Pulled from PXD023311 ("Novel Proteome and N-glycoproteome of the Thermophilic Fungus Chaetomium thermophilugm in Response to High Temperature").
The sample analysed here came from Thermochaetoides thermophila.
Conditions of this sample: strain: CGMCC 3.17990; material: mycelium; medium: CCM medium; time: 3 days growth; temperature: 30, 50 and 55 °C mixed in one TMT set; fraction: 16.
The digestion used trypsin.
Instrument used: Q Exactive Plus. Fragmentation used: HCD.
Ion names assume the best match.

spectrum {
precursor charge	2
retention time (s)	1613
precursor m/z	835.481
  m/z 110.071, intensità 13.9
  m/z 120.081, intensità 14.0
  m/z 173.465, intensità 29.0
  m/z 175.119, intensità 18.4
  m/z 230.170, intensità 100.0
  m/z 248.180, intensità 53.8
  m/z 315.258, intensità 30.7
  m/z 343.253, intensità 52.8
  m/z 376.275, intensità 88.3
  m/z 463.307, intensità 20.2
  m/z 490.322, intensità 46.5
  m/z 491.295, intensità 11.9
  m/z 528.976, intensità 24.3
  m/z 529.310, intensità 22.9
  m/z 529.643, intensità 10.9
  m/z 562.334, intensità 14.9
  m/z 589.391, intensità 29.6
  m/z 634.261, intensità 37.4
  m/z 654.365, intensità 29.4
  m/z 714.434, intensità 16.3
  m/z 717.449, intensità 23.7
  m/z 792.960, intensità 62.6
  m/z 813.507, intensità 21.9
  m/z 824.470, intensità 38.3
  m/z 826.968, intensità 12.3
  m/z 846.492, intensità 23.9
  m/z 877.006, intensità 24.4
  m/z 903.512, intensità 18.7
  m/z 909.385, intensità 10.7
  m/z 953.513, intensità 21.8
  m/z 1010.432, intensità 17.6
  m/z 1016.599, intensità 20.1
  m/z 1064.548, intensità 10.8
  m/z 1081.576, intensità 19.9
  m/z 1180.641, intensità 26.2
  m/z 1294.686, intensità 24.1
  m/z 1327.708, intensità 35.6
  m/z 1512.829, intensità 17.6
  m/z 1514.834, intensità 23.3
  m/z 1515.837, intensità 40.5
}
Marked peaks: F immonium = 120.081, intact tag = 230.170, a1 = 315.258, b1 = 343.253, y1 = 376.275, b2 = 490.322, b3 = 589.391, y3 = 654.365, b4 = 717.449, y5 = 824.470, parent-17^2 = 826.968, b5 = 846.492, b6 = 903.512, y6 = 953.513, b7 = 1016.599, y7-17 = 1064.548, y7 = 1081.576, y8 = 1180.641, b9 = 1294.686, y9 = 1327.708
Top candidate: (tmt)-IFVQEGIYDK(tmt) [very high, 99%]
Mods: a TMT 6/10/11-plex tag on the N-terminus and a TMT 6/10/11-plex tag on K10 | Intensity explained: 58% | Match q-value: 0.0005 | From protein: aldehyde dehydrogenase (NAD(+)) (CTHT_0006570, G0RYG1) | Protein positions: 398-407 | Protein's organism: Chaetomium thermophilum | Observed mass: 1668.947 Da | Order not fixed by the main ion series: Y8-D9